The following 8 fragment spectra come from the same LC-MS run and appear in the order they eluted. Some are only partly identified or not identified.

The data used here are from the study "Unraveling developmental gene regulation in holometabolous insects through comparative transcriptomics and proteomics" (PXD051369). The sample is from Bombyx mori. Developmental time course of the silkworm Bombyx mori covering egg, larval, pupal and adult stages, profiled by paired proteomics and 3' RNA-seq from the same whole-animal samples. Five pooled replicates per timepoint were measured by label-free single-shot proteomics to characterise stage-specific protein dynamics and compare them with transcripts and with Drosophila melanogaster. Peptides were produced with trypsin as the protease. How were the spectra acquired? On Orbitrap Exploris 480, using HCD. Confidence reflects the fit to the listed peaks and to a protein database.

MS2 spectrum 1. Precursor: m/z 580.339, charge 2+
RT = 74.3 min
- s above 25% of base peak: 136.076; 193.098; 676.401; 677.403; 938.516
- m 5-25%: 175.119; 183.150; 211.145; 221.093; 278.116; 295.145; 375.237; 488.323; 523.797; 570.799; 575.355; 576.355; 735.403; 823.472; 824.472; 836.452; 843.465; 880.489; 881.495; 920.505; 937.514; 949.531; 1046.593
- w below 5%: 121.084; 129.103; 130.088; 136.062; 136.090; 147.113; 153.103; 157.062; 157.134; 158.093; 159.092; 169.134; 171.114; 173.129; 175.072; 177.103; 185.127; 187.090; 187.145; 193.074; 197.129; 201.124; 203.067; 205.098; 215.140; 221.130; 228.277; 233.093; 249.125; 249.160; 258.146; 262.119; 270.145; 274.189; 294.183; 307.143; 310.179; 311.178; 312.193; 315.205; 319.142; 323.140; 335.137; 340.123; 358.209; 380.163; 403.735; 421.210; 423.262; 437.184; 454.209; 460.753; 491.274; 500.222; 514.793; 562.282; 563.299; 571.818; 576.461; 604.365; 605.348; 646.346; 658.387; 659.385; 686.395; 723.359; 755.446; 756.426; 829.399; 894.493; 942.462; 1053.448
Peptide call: IPLTMLMK(cam)R [0.30] or IPLTMLM(cam)KR [0.10]
The fragments leave the site open.
Peak assignments (first sequence): 175.119 is y1+ +R | 491.274 is y3+ +MK(cam) | 604.365 is y4+ +L | 735.403 is y5+ +M | 836.452 is y6+ +T | 949.531 is y7+ +L | 1046.593 is y8+ +P | 523.797 is y8++ | 211.145 is b2+ +IP | 158.093 is y1-NH3+ | 514.793 is y8-H2O++ | 183.150 is a2+ | 571.818 is prec-NH3++

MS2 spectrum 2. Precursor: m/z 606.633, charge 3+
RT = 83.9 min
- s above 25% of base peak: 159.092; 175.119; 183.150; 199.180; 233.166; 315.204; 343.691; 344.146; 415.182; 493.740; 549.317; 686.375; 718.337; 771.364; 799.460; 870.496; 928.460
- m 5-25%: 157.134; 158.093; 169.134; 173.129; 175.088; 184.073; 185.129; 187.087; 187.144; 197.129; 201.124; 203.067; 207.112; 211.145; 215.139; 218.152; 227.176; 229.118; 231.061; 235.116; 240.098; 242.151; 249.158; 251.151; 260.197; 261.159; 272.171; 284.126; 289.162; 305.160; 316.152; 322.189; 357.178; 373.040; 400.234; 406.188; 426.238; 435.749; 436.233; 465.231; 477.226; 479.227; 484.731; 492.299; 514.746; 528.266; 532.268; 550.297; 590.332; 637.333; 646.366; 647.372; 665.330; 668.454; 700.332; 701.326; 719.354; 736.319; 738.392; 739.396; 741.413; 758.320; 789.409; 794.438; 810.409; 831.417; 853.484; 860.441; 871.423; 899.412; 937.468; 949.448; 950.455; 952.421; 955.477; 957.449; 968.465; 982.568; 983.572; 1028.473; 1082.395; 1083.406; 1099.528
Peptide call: EREVADAWAALQAAC(cam)R selected as M+1 [0.99]
Theoretical neutral mass: 1815.8686 Da
Share of listed intensity explained: 17%
Order not fixed by the main ion series: E1-D6, L11-Q12, A14-C15
Peak assignments: 175.119 is y1+ +R | 406.188 is y3+ +AC(cam) | 477.226 is y4+ +A | 789.409 is y7+ +ALQ | 860.441 is y8+ +A | 700.332 is b6+ | 771.364 is b7+ +A | 957.449 is b8+ +W | 479.227 is b8++ | 1028.473 is b9+ +A | 514.746 is b9++ | 1099.528 is b10+ +A | 158.093 is y1-NH3+ | 159.092 is W immonium

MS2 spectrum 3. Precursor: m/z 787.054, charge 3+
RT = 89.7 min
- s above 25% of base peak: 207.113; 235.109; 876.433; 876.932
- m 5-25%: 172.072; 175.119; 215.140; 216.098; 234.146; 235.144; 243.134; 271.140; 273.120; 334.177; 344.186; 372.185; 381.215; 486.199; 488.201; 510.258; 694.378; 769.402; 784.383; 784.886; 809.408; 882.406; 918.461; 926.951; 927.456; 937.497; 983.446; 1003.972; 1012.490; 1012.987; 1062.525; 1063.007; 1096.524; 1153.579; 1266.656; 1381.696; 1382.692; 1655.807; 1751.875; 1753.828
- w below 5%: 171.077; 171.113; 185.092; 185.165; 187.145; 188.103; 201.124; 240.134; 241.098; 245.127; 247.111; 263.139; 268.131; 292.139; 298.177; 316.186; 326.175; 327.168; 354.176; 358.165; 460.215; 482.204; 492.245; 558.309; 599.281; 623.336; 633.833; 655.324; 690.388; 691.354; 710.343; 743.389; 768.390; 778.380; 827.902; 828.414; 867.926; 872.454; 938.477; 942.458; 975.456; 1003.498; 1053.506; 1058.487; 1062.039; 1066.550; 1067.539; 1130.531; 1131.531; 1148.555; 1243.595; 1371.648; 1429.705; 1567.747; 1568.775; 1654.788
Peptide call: AYVGNTPSWDLSEKDALEFSK selected as M+2 [0.95]
Theoretical neutral mass: 2356.1223 Da
Share of listed intensity explained: 72%
Order not fixed by the main ion series: A1-Y2, G4-N5, S20-K21
Peak assignments: 234.146 is y2+ +SK | 381.215 is y3+ +F | 510.258 is y4+ +E | 623.336 is y5+ +L | 694.378 is y6+ +A | 809.408 is y7+ +D | 937.497 is y8+ +K | 1066.550 is y9+ +E | 1153.579 is y10+ +S | 1266.656 is y11+ +L | 633.833 is y11++ | 1381.696 is y12+ +D | 691.354 is y12++ | 1567.747 is y13+ +W | 784.383 is y13++ | 1654.788 is y14+ +S | 827.902 is y14++ | 1751.875 is y15+ +P | 876.433 is y15++ | 926.951 is y16++ +T | 1012.490 is y18++ +GN | 1062.039 is y19++ +V | 235.109 is b2+ +AY | 334.177 is b3+ +V | 492.245 is y4-H2O+ | 867.926 is y15-NH3++ | 975.456 is y17-NH3++ | 1003.498 is y18-H2O++ | 1003.972 is y18-NH3++ | 1053.506 is b19-H2O++ | 207.113 is a2+ | 172.072 is internal GN | 185.092 is internal PS | 188.103 is internal NT-CO | 201.124 is internal LS | 215.140 is internal LE-CO | 216.098 is internal NT | 235.144 is internal YV-CO | 243.134 is internal LE | 263.139 is internal YV | 271.140 is internal VGN | 273.120 is internal GNT | 486.199 is internal PSWD | 599.281 is internal PSWDL | 784.886 is y13++ M+1 | 876.932 is y15++ M+1 | 927.456 is y16++ M+1 | 1012.987 is y18++ M+1 | 1382.692 is y12+ M+1

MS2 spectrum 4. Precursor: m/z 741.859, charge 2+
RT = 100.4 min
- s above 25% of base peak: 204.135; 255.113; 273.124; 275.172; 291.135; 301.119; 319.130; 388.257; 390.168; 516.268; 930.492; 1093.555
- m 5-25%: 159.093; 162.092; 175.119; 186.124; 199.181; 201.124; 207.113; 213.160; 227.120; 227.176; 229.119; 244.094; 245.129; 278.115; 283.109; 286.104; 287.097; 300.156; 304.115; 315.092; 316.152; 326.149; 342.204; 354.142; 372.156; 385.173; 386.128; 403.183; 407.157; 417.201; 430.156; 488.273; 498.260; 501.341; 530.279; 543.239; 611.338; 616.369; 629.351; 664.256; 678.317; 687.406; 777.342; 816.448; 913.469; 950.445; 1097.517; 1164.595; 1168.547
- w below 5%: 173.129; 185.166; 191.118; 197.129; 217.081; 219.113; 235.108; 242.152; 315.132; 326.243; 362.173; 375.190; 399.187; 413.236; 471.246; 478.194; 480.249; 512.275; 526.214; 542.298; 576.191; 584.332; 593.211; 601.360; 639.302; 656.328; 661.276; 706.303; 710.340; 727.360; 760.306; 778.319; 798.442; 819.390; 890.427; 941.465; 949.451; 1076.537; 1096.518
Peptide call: (ac)-EFAYNEADLLAGK [0.80]
Peak assignments: 204.135 is y2+ +GK | 275.172 is y3+ +A | 388.257 is y4+ +L | 501.341 is y5+ +L | 616.369 is y6+ +D | 687.406 is y7+ +A | 816.448 is y8+ +E | 930.492 is y9+ +N | 1093.555 is y10+ +Y | 1164.595 is y11+ +A | 656.328 is y12++ +F | 319.130 is b2+ +(ac)-EF | 390.168 is b3+ +A | 186.124 is y2-H2O+ | 798.442 is y8-H2O+ | 913.469 is y9-NH3+ | 1076.537 is y10-NH3+ | 301.119 is b2-H2O+ | 372.156 is b3-H2O+ | 291.135 is a2+ | 362.173 is a3+ | 191.118 is internal FA-CO | 199.181 is internal LL-CO | 201.124 is internal DL-CO | 207.113 is internal AY-CO | 219.113 is internal FA | 227.176 is internal LL | 229.119 is internal DL | 235.108 is internal AY | 242.152 is internal LAG | 244.094 is internal NE | 278.115 is internal YN | 300.156 is internal ADL | 315.132 is internal NEA | 342.204 is internal DLL | 407.157 is internal YNE | 430.156 is internal NEAD | 478.194 is internal AYNE

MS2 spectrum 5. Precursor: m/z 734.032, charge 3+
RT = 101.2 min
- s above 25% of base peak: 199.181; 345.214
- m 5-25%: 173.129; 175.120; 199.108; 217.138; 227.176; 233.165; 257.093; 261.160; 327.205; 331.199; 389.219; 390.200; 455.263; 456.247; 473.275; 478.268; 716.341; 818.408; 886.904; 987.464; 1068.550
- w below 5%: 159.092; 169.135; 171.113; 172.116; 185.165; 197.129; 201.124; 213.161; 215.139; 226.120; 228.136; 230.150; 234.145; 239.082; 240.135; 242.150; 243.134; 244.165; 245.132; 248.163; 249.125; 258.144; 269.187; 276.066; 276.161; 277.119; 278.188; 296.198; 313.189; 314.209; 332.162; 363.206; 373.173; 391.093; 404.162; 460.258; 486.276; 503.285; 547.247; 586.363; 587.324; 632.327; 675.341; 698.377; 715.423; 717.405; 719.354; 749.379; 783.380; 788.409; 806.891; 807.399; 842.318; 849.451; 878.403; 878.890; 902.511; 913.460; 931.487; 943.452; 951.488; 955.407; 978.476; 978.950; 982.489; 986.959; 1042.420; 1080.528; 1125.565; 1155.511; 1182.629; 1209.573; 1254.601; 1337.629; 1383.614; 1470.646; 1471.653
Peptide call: LISLC(cam)DDNSLHLWEINEK selected as M+1 [0.99]
Theoretical neutral mass: 2198.0678 Da
Share of listed intensity explained: 22%
Order not fixed by the main ion series: D7-L10, N16-K18
Peak assignments: 390.200 is y3+ +NEK | 503.285 is y4+ +I | 632.327 is y5+ +E | 818.408 is y6+ +W | 931.487 is y7+ +L | 1068.550 is y8+ +H | 749.379 is y12++ | 806.891 is y13++ +D | 886.904 is y14++ +C(cam) | 943.452 is y15++ +L | 986.959 is y16++ +S | 227.176 is b2+ +LI | 314.209 is b3+ +S | 587.324 is b5+ +LC(cam) | 258.144 is y2-H2O+ | 373.173 is y3-NH3+ | 296.198 is b3-H2O+ | 199.181 is a2+ | 391.093 is internal C(cam)DD | 159.092 is W immonium | 807.399 is y13++ M+1 | 987.464 is y16++ M+1

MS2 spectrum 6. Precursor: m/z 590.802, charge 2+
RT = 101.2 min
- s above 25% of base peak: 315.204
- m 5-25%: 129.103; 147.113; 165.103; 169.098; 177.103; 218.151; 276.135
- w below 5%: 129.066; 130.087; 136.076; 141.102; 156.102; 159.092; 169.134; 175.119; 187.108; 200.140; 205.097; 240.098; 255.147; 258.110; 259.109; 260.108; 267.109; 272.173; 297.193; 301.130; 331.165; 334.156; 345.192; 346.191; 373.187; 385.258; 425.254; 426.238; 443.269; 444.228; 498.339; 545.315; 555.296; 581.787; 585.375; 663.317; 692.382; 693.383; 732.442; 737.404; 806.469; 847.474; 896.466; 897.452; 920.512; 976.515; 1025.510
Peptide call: GFEN(deam)FSILPR [0.90]
Theoretical neutral mass: 1179.5924 Da
Share of listed intensity explained: 11%
Order not fixed by the main ion series: G1-F2
Peak assignments: 175.119 is y1+ +R | 272.173 is y2+ +P | 385.258 is y3+ +L | 498.339 is y4+ +I | 585.375 is y5+ +S | 732.442 is y6+ +F | 847.474 is y7+ +N(deam) | 976.515 is y8+ +E | 205.097 is b2+ +GF | 255.147 is y2-NH3+ | 177.103 is a2+

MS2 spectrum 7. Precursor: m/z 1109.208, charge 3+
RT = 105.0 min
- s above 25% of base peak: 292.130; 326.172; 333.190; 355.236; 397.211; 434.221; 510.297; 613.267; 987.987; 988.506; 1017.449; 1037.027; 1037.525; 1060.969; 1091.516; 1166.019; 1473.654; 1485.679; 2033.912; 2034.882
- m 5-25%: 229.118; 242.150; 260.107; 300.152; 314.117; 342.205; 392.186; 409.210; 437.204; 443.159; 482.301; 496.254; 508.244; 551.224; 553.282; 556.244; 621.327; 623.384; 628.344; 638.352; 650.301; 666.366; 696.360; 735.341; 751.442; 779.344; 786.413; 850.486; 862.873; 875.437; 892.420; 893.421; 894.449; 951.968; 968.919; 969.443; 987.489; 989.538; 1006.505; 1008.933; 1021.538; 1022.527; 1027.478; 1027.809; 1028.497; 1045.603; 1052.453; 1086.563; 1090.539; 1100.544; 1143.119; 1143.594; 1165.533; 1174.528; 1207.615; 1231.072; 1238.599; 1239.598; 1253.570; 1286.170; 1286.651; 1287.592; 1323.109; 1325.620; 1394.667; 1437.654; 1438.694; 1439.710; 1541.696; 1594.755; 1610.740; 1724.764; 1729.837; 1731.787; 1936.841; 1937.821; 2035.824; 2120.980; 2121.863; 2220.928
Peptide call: IIQPDIALIQVSPPDNHGYC(cam)SLGTSVDC(cam)VR selected as M+1 [0.85]
Theoretical neutral mass: 3323.6278 Da
Share of listed intensity explained: 37%
Order not fixed by the main ion series: I1-Q3, P4-A7, Q10-V11, P14-D15, G18-Y19, C20-S21, G23-T24, S25-D27, C28-R30
Peak assignments: 434.221 is y3+ +C(cam)VR | 735.341 is y6+ +SVD | 893.421 is y8+ +GT | 1006.505 is y9+ +L | 1253.570 is y11+ +C(cam)S | 1473.654 is y13+ +GY | 1610.740 is y14+ +H | 1724.764 is y15+ +N | 862.873 is y15++ | 1936.841 is y17+ +PD | 968.919 is y17++ | 2033.912 is y18+ +P | 1017.449 is y18++ | 1060.969 is y19++ +S | 1174.528 is y21++ +QV | 1231.072 is y22++ +I | 355.236 is b3+ +IIQ | 751.442 is b7+ | 988.506 is y9-H2O+ | 1008.933 is y18-NH3++ | 1052.453 is y19-NH3++ | 1165.533 is y21-H2O++ | 1166.019 is y21-NH3++ | 1207.615 is b22-H2O++ | 1286.651 is b24-H2O++ | 326.172 is internal PDI | 397.211 is internal PDIA | 510.297 is internal PDIAL | 623.384 is internal PDIALI

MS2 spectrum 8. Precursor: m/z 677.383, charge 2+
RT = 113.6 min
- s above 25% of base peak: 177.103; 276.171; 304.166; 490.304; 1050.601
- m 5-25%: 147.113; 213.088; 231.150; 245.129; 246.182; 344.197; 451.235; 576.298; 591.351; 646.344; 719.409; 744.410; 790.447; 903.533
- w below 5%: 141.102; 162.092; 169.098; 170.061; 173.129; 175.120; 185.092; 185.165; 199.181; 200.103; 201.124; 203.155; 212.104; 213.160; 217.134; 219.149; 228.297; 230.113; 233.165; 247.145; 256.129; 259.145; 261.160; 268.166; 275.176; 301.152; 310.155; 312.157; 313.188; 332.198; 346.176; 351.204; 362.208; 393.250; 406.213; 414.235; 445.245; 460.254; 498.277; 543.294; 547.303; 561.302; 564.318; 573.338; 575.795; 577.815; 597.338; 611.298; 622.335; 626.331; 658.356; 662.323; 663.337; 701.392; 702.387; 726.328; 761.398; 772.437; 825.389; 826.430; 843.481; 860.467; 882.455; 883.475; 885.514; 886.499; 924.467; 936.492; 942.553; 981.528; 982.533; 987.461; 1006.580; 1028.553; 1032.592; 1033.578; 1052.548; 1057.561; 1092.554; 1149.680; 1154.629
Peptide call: (cam)-FVFLAQTPFVK [0.70]
Peak assignments: 147.113 is y1+ +K | 246.182 is y2+ +V | 393.250 is y3+ +F | 490.304 is y4+ +P | 591.351 is y5+ +T | 719.409 is y6+ +Q | 790.447 is y7+ +A | 903.533 is y8+ +L | 1050.601 is y9+ +F | 304.166 is b2+ +(cam)-FV | 451.235 is b3+ +F | 564.318 is b4+ +L | 573.338 is y5-H2O+ | 702.387 is y6-NH3+ | 351.204 is y6-H2O++ | 772.437 is y7-H2O+ | 885.514 is y8-H2O+ | 886.499 is y8-NH3+ | 1032.592 is y9-H2O+ | 1033.578 is y9-NH3+ | 177.103 is a1+ | 276.171 is a2+ | 200.103 is internal AQ | 212.104 is internal QT-H2O | 217.134 is internal PF-CO | 219.149 is internal VF-CO | 230.113 is internal QT | 233.165 is internal FL-CO | 245.129 is internal PF | 247.145 is internal VF | 261.160 is internal FL | 301.152 is internal AQT | 313.188 is internal LAQ | 332.198 is internal FLA | 344.197 is internal PFV | 346.176 is internal TPF | 414.235 is internal LAQT | 445.245 is internal TPFV | 460.254 is internal FLAQ